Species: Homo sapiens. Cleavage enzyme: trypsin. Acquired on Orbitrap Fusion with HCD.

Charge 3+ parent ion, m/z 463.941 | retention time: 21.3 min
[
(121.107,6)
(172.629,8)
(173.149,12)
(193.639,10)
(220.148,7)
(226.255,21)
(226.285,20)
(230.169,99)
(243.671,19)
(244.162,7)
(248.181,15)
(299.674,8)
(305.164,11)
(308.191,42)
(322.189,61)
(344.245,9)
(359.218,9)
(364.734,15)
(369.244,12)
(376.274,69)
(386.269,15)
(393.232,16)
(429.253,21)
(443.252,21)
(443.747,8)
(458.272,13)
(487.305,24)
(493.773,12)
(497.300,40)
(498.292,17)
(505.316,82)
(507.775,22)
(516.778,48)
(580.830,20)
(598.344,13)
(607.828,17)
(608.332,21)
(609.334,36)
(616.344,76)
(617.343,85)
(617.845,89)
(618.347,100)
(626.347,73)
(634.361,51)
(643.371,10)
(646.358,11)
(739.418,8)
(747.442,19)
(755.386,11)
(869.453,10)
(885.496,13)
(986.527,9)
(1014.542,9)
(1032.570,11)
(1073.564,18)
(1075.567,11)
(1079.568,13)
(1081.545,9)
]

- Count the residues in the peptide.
  It contains 7 residues.

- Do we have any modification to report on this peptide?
  The answer is yes: a TMT 6/10/11-plex tag on the N-terminus and a TMT 6/10/11-plex tag on K7.

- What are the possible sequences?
  * [+229.1629]-RQELEEK[+229.1629] - fairly high, 95%

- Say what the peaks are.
  y1+ (376.274), y2+ (505.316), y3+ (634.361), y4+ (747.442), b1+ (386.269), b1++ (193.639), b3+ (643.371), b3++ (322.189), b5+ (885.496), b5++ (443.252), b6+ (1014.542), b6++ (507.775), y2-H2O+ (487.305), y3-H2O+ (616.344), y6-H2O+ (986.527), y6-H2O++ (493.773), b2-NH3+ (497.300), b3-NH3+ (626.347), intact tag (230.169)